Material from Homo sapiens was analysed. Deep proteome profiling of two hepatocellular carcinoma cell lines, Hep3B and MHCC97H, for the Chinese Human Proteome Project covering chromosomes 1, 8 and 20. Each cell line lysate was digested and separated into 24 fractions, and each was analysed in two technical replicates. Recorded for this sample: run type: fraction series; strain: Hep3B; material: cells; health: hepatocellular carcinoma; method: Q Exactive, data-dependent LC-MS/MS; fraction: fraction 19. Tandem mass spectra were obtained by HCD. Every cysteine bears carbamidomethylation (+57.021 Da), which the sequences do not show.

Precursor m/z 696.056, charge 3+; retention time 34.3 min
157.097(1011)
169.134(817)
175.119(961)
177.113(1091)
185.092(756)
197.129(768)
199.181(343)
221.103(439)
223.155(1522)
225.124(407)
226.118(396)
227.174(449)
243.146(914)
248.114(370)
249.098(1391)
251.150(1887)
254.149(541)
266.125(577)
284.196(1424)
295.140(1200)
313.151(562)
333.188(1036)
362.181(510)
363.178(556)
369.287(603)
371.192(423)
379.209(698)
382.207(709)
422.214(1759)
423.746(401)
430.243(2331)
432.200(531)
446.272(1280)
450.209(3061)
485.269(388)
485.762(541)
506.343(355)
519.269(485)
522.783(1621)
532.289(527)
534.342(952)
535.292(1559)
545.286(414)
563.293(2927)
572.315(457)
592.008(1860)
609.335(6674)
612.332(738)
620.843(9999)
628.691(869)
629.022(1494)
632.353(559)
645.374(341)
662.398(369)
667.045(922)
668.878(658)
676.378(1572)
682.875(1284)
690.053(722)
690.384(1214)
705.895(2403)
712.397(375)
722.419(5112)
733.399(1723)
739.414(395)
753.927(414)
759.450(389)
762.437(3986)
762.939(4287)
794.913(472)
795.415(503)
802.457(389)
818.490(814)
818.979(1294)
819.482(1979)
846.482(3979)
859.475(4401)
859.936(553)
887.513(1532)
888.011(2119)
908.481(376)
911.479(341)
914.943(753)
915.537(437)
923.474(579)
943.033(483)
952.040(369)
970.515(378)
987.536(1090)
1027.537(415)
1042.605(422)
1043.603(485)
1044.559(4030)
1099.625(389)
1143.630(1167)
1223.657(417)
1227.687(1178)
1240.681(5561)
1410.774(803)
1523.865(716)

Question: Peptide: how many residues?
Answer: It has 19 residues.

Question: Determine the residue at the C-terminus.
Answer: Arginine [R].

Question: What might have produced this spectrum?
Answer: SPQHILGLPVGQHIYLSAR
Estimated confidence: 99%
Other candidates: none close

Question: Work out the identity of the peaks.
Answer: 175.119: y1, 333.188: y3, 446.272: y4, 609.335: y5, 722.419: y6, 859.475: y7, 430.243: y7++, 987.536: y8, 1044.559: y9, 522.783: y9++, 1143.630: y10, 572.315: y10++, 1240.681: y11, 620.843: y11++, 1410.774: y13, 705.895: y13++, 1523.865: y14, 762.437: y14++, 818.979: y15++, 887.513: y16++, 592.008: y16+++, 667.045: y18+++, 185.092: b2, 313.151: b3, 450.209: b4, 563.293: b5, 676.378: b6, 733.399: b7, 846.482: b8, 423.746: b8++, 1042.605: b10, 1099.625: b11, 1227.687: b12, 682.875: b13++, 739.414: b14++, 970.515: y8-NH3, 485.269: y8-H2O++, 485.762: y8-NH3++, 1027.537: y9-NH3, 1223.657: y11-NH3, 612.332: y11-NH3++, 668.878: y12-NH3++, 753.927: y14-NH3++, 943.033: y17-NH3++, 295.140: b3-H2O, 432.200: b4-H2O, 545.286: b5-H2O, 157.097: a2, 422.214: a4, 818.490: a8, 690.053: p-H2O+++, 690.384: p-NH3+++, 169.134: internal PV-CO, 197.129: internal PV, 199.181: internal IL-CO, 223.155: internal HI-CO, 226.118: internal PQ, 227.174: internal IL, 251.150: internal HI, 254.149: internal PVG, 266.125: internal QH, 284.196: internal ILG, 363.178: internal PQH, 379.209: internal QHI, 382.207: internal PVGQ, 519.269: internal PVGQH, 632.353: internal PVGQHI, 762.939: y14++ M+1, 819.482: y15++ M+1, 888.011: y16++ M+1, 1043.603: b10 M+1